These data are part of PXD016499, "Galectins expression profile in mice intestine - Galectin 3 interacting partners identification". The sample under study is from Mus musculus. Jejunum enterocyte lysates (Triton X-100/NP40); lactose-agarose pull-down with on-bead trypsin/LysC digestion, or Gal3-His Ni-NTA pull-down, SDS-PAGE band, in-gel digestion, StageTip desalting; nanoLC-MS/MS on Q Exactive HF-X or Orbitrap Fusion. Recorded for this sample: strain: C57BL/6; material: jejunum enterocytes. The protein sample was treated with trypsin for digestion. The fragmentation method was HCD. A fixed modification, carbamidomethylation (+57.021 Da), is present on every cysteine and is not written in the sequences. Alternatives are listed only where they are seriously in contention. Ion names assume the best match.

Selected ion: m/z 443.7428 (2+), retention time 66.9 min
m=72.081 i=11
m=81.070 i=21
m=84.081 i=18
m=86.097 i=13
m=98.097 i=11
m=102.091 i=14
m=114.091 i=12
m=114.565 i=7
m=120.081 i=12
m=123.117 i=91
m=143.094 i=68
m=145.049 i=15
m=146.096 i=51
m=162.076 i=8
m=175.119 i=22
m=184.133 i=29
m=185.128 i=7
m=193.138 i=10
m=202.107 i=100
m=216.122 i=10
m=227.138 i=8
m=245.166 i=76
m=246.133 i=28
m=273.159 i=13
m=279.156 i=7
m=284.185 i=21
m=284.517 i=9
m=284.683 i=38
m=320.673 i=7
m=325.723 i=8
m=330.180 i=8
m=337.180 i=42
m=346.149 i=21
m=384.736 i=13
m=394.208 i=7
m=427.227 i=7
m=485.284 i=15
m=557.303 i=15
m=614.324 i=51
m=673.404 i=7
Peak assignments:
y1 +R	175.119
y5	557.303
y5^2+	279.156
y6 +G	614.324
b2 +[+26.0157]-VF	273.159
b3 +G	330.180
a1	98.097
a2	245.166
imm. V	72.081
imm. F	120.081
Assignment: [+26.0157]-VFGPGVER, favoured, 65%